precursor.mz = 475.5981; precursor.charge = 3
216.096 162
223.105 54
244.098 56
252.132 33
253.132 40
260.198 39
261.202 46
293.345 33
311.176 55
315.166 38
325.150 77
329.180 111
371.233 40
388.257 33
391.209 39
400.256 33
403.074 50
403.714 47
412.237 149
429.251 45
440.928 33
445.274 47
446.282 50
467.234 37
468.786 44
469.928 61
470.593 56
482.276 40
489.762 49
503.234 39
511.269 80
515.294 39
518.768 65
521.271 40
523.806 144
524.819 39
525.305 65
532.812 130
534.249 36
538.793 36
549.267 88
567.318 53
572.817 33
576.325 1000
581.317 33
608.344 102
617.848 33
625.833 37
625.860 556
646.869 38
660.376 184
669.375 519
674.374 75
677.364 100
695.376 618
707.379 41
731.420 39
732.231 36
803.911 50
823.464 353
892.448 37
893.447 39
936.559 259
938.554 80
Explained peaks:
* 576.325 = y10^2
* 695.376 = y6
* 625.860 = y11^2
* 669.375 = y12^2
* 823.464 = y7
* 936.559 = y8
* 660.376 = y12-H2O^2
* 412.237 = y7^2
* 523.806 = y9-H2O^2
* 532.812 = y9^2
* 608.344 = y5
* 677.364 = y6-H2O
* 469.928 = parent-NH3^3
* 567.318 = y10-H2O^2
* 445.274 = y4
* 468.786 = y8^2
* 371.233 = y3-NH3
* 260.198 = y2
* 315.166 = VSQ internal
* 388.257 = y3
Call: SSVSQIKSYGQLK, 99%
Modifications: none; Explained intensity: 67%; Bond coverage: 11 of 12; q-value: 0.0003; Precursor neutral mass: 1423.772 Da

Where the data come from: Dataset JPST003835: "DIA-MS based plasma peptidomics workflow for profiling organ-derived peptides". The sample material stems from Mus musculus. Sample conditions: material: muscle; extract: endogenous peptide extract. Which protease was used? None; the peptides were measured undigested. The instrument was timsTOF HT.